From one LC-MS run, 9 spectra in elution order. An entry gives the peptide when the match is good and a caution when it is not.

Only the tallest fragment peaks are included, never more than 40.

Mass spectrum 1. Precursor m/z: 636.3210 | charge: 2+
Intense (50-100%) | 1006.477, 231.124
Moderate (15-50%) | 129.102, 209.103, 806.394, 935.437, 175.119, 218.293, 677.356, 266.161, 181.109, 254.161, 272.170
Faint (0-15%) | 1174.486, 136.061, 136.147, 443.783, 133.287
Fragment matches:
| m/z | ion |
|---|---|
| 175.119 | y1 |
| 677.356 | y7 |
| 806.394 | y8 |
| 935.437 | y9 |
| 1006.477 | y10 |
| 266.161 | b2 |
| 181.109 | int HA-CO |
| 209.103 | int HA |
Top candidate: KHAEESGASVTR (confidence 90%)

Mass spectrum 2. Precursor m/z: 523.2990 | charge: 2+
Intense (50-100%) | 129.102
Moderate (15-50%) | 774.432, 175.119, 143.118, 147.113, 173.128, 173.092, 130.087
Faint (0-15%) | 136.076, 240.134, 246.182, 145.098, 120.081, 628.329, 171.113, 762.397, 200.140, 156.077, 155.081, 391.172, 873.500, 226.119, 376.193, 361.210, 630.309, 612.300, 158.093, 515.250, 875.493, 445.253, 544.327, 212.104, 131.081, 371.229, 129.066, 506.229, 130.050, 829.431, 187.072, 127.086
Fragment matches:
| m/z | ion |
|---|---|
| 147.113 | y1 |
| 774.432 | y7 |
| 873.500 | y8 |
| 173.092 | b2 |
| 129.102 | y1-H2O |
| 130.087 | y1-NH3 |
| 371.229 | y3-H2O |
| 155.081 | b2-H2O |
| 145.098 | a2 |
Top candidate: ATVGEAKELK (confidence 90%)

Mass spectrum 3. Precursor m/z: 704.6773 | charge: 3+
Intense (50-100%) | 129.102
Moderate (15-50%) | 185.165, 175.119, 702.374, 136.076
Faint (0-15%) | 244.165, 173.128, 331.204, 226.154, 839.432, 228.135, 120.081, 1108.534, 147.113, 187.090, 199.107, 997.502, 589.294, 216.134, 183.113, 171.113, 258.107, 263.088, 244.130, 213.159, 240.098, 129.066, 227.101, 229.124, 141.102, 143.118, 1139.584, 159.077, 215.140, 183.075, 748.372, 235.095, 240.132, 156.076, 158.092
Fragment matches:
| m/z | ion |
|---|---|
| 175.119 | y1 |
| 331.204 | y3 |
| 589.294 | y5 |
| 702.374 | y6 |
| 839.432 | y7 |
| 997.502 | y9 |
| 1139.584 | y11 |
| 213.159 | b2 |
| 158.092 | y1-NH3 |
| 185.165 | a2 |
| 258.107 | int DAA |
Top candidate: VLESKDADDAASAHIEEGVR (confidence 90%)

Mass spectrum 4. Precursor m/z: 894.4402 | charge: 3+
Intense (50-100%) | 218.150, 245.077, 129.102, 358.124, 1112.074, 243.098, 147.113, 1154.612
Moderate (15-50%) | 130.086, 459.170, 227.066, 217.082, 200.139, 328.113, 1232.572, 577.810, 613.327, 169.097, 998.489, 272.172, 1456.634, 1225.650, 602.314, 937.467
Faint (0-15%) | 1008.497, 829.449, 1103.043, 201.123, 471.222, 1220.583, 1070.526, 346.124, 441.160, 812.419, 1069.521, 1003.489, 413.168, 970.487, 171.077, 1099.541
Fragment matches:
| m/z | ion |
|---|---|
| 147.113 | y1 |
| 218.150 | y2 |
| 602.314 | y6 |
| 829.449 | y8 |
| 1154.612 | y11 |
| 577.810 | y11^2+ |
| 1225.650 | y12 |
| 613.327 | y12^2+ |
| 1112.074 | y22^2+ |
| 243.098 | b2 |
| 358.124 | b3 |
| 459.170 | b4 |
| 1456.634 | b14 |
| 1232.572 | b24^2+ |
| 129.102 | y1-H2O |
| 130.086 | y1-NH3 |
| 200.139 | y2-H2O |
| 201.123 | y2-NH3 |
| 812.419 | y8-NH3 |
| 441.160 | b4-H2O |
| 169.097 | int PA |
| 217.082 | int DT |
| 227.066 | int ED-H2O |
| 245.077 | int ED |
| 328.113 | int EDT-H2O |
| 346.124 | int EDT |
Top candidate: [+42.0106]-AEDTPAVSRTEAGEAPVERAPSAEAK (confidence 90%)

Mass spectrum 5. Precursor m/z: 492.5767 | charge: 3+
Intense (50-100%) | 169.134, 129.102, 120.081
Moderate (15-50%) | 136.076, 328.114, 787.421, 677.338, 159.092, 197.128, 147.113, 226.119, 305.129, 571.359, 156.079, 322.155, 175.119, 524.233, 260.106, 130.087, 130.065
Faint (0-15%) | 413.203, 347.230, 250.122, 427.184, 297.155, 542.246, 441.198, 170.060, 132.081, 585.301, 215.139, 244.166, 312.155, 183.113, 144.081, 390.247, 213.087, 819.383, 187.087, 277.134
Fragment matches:
| m/z | ion |
|---|---|
| 147.113 | y1 |
| 571.359 | y5 |
| 129.102 | y1-H2O |
| 130.087 | y1-NH3 |
| 322.155 | a2 |
| 136.076 | Imm-Y |
| 159.092 | Imm-W |
Top candidate: WYPVDDEPQAKK (confidence 60%) / something unlisted (confidence 40%)

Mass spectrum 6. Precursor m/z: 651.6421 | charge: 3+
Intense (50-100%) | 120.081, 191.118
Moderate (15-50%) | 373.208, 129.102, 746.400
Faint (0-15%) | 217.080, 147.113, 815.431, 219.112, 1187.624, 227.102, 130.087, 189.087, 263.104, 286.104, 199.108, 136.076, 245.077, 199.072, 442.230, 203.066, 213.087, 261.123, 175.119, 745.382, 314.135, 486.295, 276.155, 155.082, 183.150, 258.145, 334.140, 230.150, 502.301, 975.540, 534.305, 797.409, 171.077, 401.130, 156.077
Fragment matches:
| m/z | ion |
|---|---|
| 147.113 | y1 |
| 276.155 | y2 |
| 373.208 | y3 |
| 486.295 | y4 |
| 746.400 | y6 |
| 975.540 | y8 |
| 1187.624 | y10 |
| 219.112 | b2 |
| 334.140 | b3 |
| 129.102 | y1-H2O |
| 130.087 | y1-NH3 |
| 258.145 | y2-H2O |
| 191.118 | a2 |
| 171.077 | int TS-H2O |
| 189.087 | int TS |
| 199.072 | int DT-H2O |
| 199.108 | int EP-CO |
| 203.066 | int SD |
| 213.087 | int PD |
| 217.080 | int DT |
| 227.102 | int EP |
| 230.150 | int TK |
| 245.077 | int DE |
| 261.123 | int PY |
| 263.104 | int FD |
| 314.135 | int PDT |
| 442.230 | int PDTK |
| 502.301 | int KPYL |
| 120.081 | Imm-F |
| 136.076 | Imm-Y |
Top candidate: AFDTSDEPDTKPYLPEK (confidence 99%)

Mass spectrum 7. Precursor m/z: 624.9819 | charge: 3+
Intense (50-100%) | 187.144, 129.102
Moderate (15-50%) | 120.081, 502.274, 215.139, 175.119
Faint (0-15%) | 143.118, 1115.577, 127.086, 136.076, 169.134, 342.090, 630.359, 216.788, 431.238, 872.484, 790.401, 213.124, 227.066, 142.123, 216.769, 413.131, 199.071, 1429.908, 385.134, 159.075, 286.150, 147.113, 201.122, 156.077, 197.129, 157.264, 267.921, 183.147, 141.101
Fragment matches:
| m/z | ion |
|---|---|
| 175.119 | y1 |
| 431.238 | y3 |
| 502.274 | y4 |
| 630.359 | y5 |
| 872.484 | y7 |
| 1115.577 | y9 |
| 215.139 | b2 |
| 286.150 | y2-NH3 |
| 197.129 | b2-H2O |
| 187.144 | a2 |
Top candidate: TIEDDALNEELKAQQR (confidence 90%)

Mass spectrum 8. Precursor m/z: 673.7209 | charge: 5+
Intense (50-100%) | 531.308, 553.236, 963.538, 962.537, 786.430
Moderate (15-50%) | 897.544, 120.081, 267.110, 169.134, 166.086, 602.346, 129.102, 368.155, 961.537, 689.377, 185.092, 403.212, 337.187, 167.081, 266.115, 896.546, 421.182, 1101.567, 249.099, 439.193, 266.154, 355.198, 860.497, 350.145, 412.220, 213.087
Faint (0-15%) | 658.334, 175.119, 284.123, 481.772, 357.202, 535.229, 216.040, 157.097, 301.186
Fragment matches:
| m/z | ion |
|---|---|
| 531.308 | y4 |
| 266.154 | y4^2+ |
| 602.346 | y5 |
| 689.377 | y6 |
| 786.430 | y7 |
| 267.110 | b2 |
| 368.155 | b3 |
| 439.193 | b4 |
| 553.236 | b5 |
| 129.102 | y1-H2O |
| 249.099 | b2-H2O |
| 350.145 | b3-H2O |
| 421.182 | b4-H2O |
| 535.229 | b5-H2O |
| 157.097 | int PS-CO |
| 167.081 | int PS-H2O |
| 185.092 | int PS |
| 213.087 | int PD |
| 412.220 | int PSVQ |
| 120.081 | Imm-F |
Top candidate: [+42.0106]-SHTANPDSFDNGKNQDFIHPSVQPSAPMRK (confidence 90%)

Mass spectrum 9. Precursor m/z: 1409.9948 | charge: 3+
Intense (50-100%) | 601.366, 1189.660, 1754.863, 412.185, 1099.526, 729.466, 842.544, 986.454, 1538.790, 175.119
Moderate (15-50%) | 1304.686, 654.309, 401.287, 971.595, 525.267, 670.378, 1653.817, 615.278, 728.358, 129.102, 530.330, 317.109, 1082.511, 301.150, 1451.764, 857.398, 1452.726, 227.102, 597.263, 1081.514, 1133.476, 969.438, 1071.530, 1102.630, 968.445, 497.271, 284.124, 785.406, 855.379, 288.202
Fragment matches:
| m/z | ion |
|---|---|
| 175.119 | y1 |
| 288.202 | y2 |
| 401.287 | y3 |
| 530.330 | y4 |
| 601.366 | y5 |
| 729.466 | y6 |
| 842.544 | y7 |
| 971.595 | y8 |
| 1102.630 | y9 |
| 1189.660 | y10 |
| 1304.686 | y11 |
| 1451.764 | y12 |
| 1538.790 | y13 |
| 1653.817 | y14 |
| 1754.863 | y15 |
| 615.278 | b6 |
| 728.358 | b7 |
| 857.398 | b8 |
| 1099.526 | b10 |
| 597.263 | b6-H2O |
| 1081.514 | b10-H2O |
| 654.309 | b12-H2O^2+ |
| 1071.530 | a10 |
| 227.102 | int PE |
| 284.124 | int PEG |
| 301.150 | int DKG |
| 317.109 | int SND |
| 412.185 | int PEGQ |
| 525.267 | int PEGQI |
| 1082.511 | b10-H2O M+1 |
Top candidate: [+42.0106]-ASNDKGLEEIPEGQIESNYDEITDSFDSMELKAELLR (confidence 95%)

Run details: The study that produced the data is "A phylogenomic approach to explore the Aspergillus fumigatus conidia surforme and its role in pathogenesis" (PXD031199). Digest: trypsin. The measurements were made on Q Exactive HF.